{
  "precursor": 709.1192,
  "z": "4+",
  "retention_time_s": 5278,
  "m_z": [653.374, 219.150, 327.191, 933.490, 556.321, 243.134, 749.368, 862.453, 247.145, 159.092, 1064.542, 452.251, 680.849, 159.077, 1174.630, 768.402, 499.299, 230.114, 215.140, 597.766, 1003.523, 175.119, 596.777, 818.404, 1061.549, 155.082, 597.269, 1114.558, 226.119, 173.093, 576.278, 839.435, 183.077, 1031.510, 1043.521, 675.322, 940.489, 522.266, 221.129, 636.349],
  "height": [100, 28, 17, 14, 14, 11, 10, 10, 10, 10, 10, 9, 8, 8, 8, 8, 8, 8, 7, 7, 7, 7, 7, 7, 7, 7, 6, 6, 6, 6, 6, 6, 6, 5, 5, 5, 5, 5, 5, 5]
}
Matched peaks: 175.119 [y1 +R] | 499.299 [y4 +PLN] | 556.321 [y5 +G] | 653.374 [y6 +P] | 327.191 [y6++] | 768.402 [y7 +D] | 839.435 [y8 +A] | 940.489 [y9 +T] | 247.145 [b2 +FV] | 1064.542 [b10] | 680.849 [b13++ +PQA] | 636.349 [y6-NH3] | 219.150 [a2] | 155.082 [int. PG] | 173.093 [int. TA] | 215.140 [int. IT] | 226.119 [int. PQ]
Candidate: FVGFSVKPSDPQAITFTATADPGPLNR
Reliability: 90%
Modified residues: none | Calculated mass: 2832.4446 Da | Precursor error: +1.1 ppm | From protein: Flagellar associated protein (CHLRE_02g081050v5, A0A2K3E0J7) | Stretches of unproven order: F1-V2, G3-D10, P11-A13, I14-A18, P24-N26

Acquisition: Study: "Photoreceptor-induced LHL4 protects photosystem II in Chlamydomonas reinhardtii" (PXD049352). The origin of the sample is Chlamydomonas reinhardtii. Cleaved with trypsin. The instrument was Orbitrap Exploris 480.